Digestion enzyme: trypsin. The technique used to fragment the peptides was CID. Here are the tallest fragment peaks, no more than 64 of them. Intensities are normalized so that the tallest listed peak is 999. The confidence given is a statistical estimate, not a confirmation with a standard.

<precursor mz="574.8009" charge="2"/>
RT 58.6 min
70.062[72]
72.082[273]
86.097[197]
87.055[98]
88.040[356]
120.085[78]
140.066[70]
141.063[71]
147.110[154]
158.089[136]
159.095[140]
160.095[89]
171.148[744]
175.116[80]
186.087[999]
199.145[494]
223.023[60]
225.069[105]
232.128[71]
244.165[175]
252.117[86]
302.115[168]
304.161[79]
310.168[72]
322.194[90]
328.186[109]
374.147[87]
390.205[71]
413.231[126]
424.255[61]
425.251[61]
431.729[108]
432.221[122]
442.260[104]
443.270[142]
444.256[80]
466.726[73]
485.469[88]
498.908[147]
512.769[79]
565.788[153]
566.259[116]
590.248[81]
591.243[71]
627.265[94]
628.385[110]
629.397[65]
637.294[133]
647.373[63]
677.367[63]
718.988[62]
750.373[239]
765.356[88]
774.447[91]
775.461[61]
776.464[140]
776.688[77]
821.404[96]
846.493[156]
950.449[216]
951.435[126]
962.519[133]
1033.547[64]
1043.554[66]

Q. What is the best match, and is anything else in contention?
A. {"VVEALADEFR": "almost certain, 99%"}

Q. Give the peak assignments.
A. [(72.082, "Imm-V"), (86.097, "Imm-L/I"), (88.040, "Imm-D"), (158.089, "y1-NH3"), (171.148, "a2"), (175.116, "y1"), (199.145, "b2"), (328.186, "b3"), (466.726, "y8-H2O^2+"), (565.788, "precursor-H2O^2+"), (566.259, "y4"), (637.294, "y5"), (750.373, "y6"), (821.404, "y7"), (950.449, "y8")]

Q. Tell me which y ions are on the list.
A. y1, y4, y5, y6, y7 and y8.